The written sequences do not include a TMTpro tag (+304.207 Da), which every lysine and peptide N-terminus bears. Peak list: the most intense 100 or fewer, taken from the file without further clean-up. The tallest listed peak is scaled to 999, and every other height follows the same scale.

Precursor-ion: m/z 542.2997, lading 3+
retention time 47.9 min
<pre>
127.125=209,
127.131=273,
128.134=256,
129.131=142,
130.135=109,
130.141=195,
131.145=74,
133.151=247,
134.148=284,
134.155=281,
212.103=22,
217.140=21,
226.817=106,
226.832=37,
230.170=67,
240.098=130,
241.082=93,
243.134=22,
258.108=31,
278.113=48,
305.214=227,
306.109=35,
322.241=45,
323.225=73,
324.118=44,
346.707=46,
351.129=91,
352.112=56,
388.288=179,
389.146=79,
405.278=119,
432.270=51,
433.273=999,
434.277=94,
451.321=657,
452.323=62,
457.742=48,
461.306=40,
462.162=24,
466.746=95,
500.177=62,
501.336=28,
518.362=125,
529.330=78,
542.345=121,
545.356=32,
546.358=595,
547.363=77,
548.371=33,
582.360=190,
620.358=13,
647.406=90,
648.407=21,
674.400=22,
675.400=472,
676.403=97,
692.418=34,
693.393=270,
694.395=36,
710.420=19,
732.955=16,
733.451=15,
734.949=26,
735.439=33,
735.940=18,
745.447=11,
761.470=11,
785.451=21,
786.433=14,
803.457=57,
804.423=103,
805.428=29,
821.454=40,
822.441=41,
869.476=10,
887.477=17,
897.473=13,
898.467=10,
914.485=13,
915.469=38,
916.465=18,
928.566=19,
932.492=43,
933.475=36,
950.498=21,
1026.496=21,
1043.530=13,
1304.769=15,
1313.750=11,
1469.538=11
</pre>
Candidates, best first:
1) QLEQEQ[Ammonia-loss]MK - 60%
Labelled peaks: {"127.125": "reporter", "127.131": "reporter", "128.134": "reporter", "129.131": "reporter", "130.135": "reporter", "130.141": "reporter", "131.145": "reporter", "133.151": "reporter", "134.148": "reporter", "134.155": "reporter", "240.098": "internal EQ-18", "241.082": "internal EQ[Ammonia-loss]", "243.134": "internal LE", "258.108": "internal EQ", "305.214": "intact tag", "405.278": "a1", "433.273": "b1", "434.277": "b1+i", "451.321": "y1", "452.323": "y1+i", "466.746": "y5-18^2", "518.362": "a2", "529.330": "b2-17", "546.358": "b2", "547.363": "b2+i", "548.371": "b2+2i", "582.360": "y2", "647.406": "a3", "648.407": "a3+i", "675.400": "b3", "676.403": "b3+i", "693.393": "y3", "694.395": "y3+i", "785.451": "b4-18", "786.433": "b4-17", "803.457": "b4", "804.423": "y4-18", "805.428": "y4-18+i", "822.441": "y4", "914.485": "b5-18", "915.469": "b5-17", "916.465": "b5-17+i", "933.475": "y5-17", "950.498": "y5", "1043.530": "b6"}

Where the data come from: Proteins were proteolysed with trypsin. The experiment used Orbitrap Fusion Lumos as its mass spectrometer.